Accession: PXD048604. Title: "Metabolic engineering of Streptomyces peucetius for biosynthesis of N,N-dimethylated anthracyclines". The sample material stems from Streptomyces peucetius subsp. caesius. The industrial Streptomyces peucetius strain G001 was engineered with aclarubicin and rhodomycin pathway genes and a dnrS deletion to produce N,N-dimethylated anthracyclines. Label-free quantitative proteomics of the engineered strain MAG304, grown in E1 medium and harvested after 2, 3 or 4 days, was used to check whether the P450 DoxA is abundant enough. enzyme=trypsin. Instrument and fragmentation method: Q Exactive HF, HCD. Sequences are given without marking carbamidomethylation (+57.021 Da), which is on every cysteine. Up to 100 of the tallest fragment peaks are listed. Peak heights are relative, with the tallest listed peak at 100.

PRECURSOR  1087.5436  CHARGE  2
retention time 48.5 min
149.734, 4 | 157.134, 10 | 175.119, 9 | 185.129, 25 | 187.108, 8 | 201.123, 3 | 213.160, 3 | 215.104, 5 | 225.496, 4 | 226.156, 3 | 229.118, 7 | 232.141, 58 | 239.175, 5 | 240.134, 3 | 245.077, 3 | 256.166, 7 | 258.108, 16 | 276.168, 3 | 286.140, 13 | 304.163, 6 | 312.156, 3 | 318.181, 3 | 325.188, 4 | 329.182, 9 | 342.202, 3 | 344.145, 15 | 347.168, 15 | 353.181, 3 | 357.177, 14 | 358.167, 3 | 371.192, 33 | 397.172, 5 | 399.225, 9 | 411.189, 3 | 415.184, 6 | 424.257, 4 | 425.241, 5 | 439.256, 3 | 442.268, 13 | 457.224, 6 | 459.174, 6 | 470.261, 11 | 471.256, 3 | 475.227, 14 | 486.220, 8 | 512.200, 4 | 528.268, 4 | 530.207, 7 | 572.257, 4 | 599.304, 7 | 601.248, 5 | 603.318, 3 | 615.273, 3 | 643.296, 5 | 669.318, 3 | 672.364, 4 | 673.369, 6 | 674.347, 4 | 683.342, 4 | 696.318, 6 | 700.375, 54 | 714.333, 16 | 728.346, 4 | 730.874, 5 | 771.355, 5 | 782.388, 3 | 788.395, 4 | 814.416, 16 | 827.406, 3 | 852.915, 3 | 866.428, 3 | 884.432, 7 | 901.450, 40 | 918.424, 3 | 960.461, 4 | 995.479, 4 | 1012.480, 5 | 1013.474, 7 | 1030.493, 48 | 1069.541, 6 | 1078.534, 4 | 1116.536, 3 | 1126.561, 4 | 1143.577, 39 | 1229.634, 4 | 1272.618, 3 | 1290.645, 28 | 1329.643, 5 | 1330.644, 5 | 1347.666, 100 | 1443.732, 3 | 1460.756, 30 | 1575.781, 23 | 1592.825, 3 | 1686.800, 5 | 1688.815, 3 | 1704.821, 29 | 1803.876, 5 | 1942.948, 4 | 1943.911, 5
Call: LAADVEDLGFIESNPKQDGR
Confidence: firm
Competing matches: -
Theoretical neutral mass: 2173.0651 Da; Matched intensity: 80%; Bonds covered: 18 of 19; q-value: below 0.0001; Source protein: Translation initiation factor IF-3 (infC, A0ABY6I2H1); Residues: 163-182
Peaks accounted for: a2 = 157.134, y1 = 175.119, b2 = 185.129, internal-DV-CO = 187.108, internal-VE-CO = 201.123, internal-DV = 215.104, internal-PK = 226.156, internal-VE = 229.118, y2 = 232.141, internal-ED = 245.077, b3 = 256.166, internal-AAD = 258.108, internal-ADV = 286.140, internal-LGF = 318.181, internal-DVE = 344.145, y3 = 347.168, b4-H2O = 353.181, internal-AADV = 357.177, b4 = 371.192, internal-ADVE = 415.184, a5 = 442.268, internal-DVED = 459.174, b5 = 470.261, y4 = 475.227, b6 = 599.304, y5 = 603.318, y6-NH3 = 683.342, b7-H2O = 696.318, y6 = 700.375, b7 = 714.333, y13^2+ = 730.874, y14^2+ = 788.395, y7 = 814.416, b8 = 827.406, y15^2+ = 852.915, b9-H2O = 866.428, b9 = 884.432, y8 = 901.450, y18^2+ = 995.479, y9-H2O = 1012.480, y9 = 1030.493, prec-H2O^2+ = 1078.534, y10 = 1143.577, y11 = 1290.645, y12-H2O = 1329.643, y12-NH3 = 1330.644, y12 = 1347.666, y13-NH3 = 1443.732, y13 = 1460.756, y14 = 1575.781, y15-H2O = 1686.800, y15 = 1704.821, y16 = 1803.876, b18 = 1942.948